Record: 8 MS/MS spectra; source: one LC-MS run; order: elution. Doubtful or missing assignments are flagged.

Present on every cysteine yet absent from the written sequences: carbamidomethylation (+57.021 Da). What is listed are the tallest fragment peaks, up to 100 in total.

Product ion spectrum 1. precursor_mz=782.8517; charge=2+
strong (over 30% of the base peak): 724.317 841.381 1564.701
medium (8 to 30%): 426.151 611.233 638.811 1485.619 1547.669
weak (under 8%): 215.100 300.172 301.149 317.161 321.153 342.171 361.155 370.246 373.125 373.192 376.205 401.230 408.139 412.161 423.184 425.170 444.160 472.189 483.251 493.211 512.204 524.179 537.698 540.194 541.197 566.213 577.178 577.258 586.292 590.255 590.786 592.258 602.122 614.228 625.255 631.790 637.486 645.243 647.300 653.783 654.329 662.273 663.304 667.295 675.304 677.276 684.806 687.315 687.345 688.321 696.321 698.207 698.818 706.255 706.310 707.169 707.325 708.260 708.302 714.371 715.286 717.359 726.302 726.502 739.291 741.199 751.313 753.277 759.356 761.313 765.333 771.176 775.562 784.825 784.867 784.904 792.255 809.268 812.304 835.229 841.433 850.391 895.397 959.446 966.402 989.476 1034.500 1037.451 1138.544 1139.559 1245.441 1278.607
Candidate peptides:
  CQHNALPGPPCDAK (prob. 99%)
Mods: only the fixed ones; Explained intensity: 49%
Peak annotations: b3-H2O at 408.139 | internal GPPC at 412.161 | b3 at 426.151 | y4 at 493.211 | a4 at 512.204 | b4 at 540.194 | y5 at 590.255 | b5 at 611.233 | y12(2+) at 638.811 | y6 at 687.315 | a6 at 696.321 | b6-H2O at 706.310 | b6 at 724.317 | y8 at 841.381 | y11 at 1139.559 | precursor at 1564.701

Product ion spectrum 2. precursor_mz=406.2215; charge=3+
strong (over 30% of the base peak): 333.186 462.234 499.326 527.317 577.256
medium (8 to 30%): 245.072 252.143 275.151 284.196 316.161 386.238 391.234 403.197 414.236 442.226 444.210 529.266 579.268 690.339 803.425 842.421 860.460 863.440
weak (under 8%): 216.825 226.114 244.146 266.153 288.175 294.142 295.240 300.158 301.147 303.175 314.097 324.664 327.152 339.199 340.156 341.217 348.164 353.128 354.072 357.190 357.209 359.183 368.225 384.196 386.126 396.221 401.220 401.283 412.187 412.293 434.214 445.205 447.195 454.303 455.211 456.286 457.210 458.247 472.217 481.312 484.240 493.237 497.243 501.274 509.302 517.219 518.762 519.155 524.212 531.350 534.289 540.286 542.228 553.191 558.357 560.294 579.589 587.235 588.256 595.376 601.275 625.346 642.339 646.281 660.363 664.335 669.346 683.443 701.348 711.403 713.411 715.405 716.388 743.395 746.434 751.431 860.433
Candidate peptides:
  LDKGLIDESAR (prob. 99%)
Mods: none; Explained intensity: 50%
Peak annotations: internal GLI at 284.196 | y3-NH3 at 316.161 | y3 at 333.186 | b3-H2O at 339.199 | b3 at 357.209 | a4 at 386.238 | b4-H2O at 396.221 | internal KGLI at 412.293 | b4 at 414.236 | y4-NH3 at 445.205 | y4 at 462.234 | a5 at 499.326 | b5-H2O at 509.302 | b5 at 527.317 | y5 at 577.256 | y6 at 690.339 | y7 at 803.425 | y8-H2O at 842.421 | y8 at 860.460

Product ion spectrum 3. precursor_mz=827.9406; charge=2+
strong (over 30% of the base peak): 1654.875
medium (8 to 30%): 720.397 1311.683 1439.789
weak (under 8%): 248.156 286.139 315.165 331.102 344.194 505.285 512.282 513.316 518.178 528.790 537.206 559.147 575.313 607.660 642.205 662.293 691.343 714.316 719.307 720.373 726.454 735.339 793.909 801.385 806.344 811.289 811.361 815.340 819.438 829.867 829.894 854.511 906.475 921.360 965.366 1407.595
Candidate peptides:
  SQKPASSDQPVEILR (prob. 90%)
Mods: none; Explained intensity: 80%
Peak annotations: b3 at 344.194 | b5 at 512.282 | y9(2+) at 528.790 | y13(2+) at 720.397 | y6 at 726.454 | b8 at 801.385 | precursor-NH3(2+) at 819.438 | y7 at 854.511 | y12 at 1311.683 | y13 at 1439.789 | precursor at 1654.875

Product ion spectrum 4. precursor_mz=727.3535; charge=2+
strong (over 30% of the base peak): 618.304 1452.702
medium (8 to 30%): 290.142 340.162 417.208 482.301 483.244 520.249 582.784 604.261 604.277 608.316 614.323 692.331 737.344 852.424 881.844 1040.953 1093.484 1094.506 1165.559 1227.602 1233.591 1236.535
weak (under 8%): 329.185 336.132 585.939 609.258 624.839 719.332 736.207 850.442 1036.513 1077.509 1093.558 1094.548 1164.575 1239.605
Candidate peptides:
  AFAAGADIKEMSDK (prob. 90%)
Mods: none; Explained intensity: 28%
Peak annotations: y7-NH3(2+) at 417.208 | y8(2+) at 483.244 | y11(2+) at 582.784 | b7 at 604.277 | y5 at 609.258 | y12(2+) at 618.304 | y6-H2O at 719.332 | y6 at 737.344 | y7 at 850.442 | y9 at 1036.513 | y11 at 1164.575

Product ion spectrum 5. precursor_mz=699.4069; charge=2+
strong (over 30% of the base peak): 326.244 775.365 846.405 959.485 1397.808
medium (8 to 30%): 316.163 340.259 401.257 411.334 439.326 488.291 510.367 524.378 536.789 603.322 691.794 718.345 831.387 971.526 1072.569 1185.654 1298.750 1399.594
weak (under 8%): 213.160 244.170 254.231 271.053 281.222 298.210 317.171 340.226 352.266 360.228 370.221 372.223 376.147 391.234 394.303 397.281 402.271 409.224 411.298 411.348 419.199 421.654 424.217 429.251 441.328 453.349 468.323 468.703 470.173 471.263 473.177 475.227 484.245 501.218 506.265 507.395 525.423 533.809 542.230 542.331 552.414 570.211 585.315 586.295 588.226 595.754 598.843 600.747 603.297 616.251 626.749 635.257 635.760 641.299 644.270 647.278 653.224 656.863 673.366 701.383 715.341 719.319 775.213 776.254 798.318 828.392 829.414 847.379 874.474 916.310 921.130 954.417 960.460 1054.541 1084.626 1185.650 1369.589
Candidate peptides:
  VLLLLAGDDQGRK (prob. 99%)
Mods: none; Explained intensity: 61%
Peak annotations: b2 at 213.160 | internal LLA at 298.210 | b3 at 326.244 | internal LLL at 340.259 | y3 at 360.228 | internal LLLA at 411.298 | a4 at 411.334 | b4 at 439.326 | y4-NH3 at 471.263 | y4 at 488.291 | y10(2+) at 536.789 | b5 at 552.414 | y5-H2O at 585.315 | y5-NH3 at 586.295 | y5 at 603.322 | y6 at 718.345 | y7 at 775.365 | y8-H2O at 828.392 | y8 at 846.405 | y9 at 959.485 | y10 at 1072.569 | y11 at 1185.654 | y12 at 1298.750 | precursor at 1397.808

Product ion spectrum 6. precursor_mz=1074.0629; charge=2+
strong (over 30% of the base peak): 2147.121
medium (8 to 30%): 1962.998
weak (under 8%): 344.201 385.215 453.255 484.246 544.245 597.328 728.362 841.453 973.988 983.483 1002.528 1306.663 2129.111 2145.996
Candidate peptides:
  AIPTDVMLPAHEEQGNLLAK (prob. 60%)
  something else (prob. 40%)
Peak annotations: b6 at 597.328 | b7 at 728.362 | b8 at 841.453 | y12 at 1306.663 | y18 at 1962.998 | precursor at 2147.121

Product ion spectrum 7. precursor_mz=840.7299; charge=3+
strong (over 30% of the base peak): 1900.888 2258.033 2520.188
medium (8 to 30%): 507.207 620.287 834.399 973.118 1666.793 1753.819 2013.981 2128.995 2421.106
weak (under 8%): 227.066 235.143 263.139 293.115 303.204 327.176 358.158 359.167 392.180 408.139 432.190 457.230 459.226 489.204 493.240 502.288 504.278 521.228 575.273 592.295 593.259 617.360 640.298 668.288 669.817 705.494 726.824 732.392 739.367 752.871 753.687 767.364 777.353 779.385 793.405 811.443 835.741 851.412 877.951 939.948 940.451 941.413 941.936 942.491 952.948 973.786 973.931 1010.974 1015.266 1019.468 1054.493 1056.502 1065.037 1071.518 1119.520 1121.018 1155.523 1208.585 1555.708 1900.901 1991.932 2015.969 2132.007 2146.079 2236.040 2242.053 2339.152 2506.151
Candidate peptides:
  VYEDLFSLTDEHEMGHIELSR (prob. 99%)
Mods: none; Explained intensity: 54%
Peak annotations: a2 at 235.143 | b2 at 263.139 | internal YE at 293.115 | internal EDL at 358.158 | b3 at 392.180 | internal YED at 408.139 | b4-H2O at 489.204 | y4 at 504.278 | b4 at 507.207 | a5 at 592.295 | y5 at 617.360 | b5 at 620.287 | y12(2+) at 726.824 | a6 at 739.367 | b6 at 767.364 | y13(2+) at 777.353 | y7 at 811.443 | y16-H2O(2+) at 941.936 | y8 at 942.491 | y9-NH3 at 1054.493 | y18-NH3(2+) at 1056.502 | y9 at 1071.518 | b19-H2O(2+) at 1121.018 | y10 at 1208.585 | y14 at 1666.793 | y15 at 1753.819 | y16 at 1900.888 | y17 at 2013.981 | y18 at 2128.995 | y19 at 2258.033 | y20 at 2421.106

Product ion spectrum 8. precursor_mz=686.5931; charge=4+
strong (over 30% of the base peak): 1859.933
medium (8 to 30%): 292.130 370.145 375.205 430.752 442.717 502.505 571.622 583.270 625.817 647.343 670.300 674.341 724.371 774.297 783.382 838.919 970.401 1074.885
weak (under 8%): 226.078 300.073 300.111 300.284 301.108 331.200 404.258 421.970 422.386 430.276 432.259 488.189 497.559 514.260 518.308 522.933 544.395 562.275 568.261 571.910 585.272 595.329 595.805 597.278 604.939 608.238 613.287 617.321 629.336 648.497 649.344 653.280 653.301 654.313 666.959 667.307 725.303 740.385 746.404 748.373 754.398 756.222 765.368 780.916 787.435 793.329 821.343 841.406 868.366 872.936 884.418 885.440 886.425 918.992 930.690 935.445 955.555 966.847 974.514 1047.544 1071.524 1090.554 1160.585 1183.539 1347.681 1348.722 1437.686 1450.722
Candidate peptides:
  MTHVNSLTPSDITSAVDDIVENTKR (prob. 90%)
Mods: none; Explained intensity: 42%
Peak annotations: y3 at 404.258 | b8(2+) at 442.717 | y4 at 518.308 | b5 at 583.270 | y5-H2O at 629.336 | y5 at 647.343 | b6-NH3 at 653.280 | b6 at 670.300 | y13(2+) at 724.371 | y6 at 746.404 | b7-H2O at 765.368 | y14(2+) at 780.916 | b7 at 783.382 | y16-H2O(2+) at 872.936 | b8 at 884.418 | y8 at 974.514 | y9-H2O at 1071.524 | b11 at 1183.539 | y17 at 1859.933

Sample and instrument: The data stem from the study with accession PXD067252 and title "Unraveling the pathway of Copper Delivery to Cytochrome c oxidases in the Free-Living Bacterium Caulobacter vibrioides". The sample analysed here came from Caulobacter vibrioides NA1000. Recorded for this sample: strain: NA1000; material: whole cells. Peptides were generated by digestion with trypsin. Spectrometer: timsTOF Pro.